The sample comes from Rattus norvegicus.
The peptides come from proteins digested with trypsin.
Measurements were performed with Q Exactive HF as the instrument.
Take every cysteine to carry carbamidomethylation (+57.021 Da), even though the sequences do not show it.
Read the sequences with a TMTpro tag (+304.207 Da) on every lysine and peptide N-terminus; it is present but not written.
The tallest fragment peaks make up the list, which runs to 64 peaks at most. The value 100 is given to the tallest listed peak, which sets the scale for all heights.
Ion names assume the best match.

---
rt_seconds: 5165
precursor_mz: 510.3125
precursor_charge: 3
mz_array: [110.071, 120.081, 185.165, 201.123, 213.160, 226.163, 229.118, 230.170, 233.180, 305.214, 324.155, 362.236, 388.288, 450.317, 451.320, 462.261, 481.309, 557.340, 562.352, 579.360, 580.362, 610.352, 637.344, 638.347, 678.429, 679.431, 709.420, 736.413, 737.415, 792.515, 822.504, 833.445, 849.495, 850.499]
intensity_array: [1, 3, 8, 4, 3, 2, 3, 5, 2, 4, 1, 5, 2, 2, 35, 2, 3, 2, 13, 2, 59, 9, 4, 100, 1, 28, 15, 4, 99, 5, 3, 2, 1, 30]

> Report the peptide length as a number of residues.
8 residues long.

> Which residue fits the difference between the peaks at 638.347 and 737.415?
Gap 99.068: valine (V), residue mass 99.068.

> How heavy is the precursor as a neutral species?
The m/z less the proton mass (1.00728), all multiplied by 3, is 1527.916 Da.

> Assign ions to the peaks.
- 451.320: y1 +K
- 226.163: y1++
- 580.362: y2 +E
- 679.431: y3 +V
- 792.515: y4 +L
- 362.236: b1 +G
- 638.347: b3 +FE
- 737.415: b4 +V
- 850.499: b5 +L
- 562.352: y2-H2O
- 481.309: a2
- 610.352: a3
- 709.420: a4
- 822.504: a5
- 185.165: internal-VL-CO
- 201.123: internal-EV-CO
- 213.160: internal-VL
- 229.118: internal-EV
- 120.081: imm(F)
- 305.214: whole tag

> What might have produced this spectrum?
GFEVLVEK
Probability correct: 99%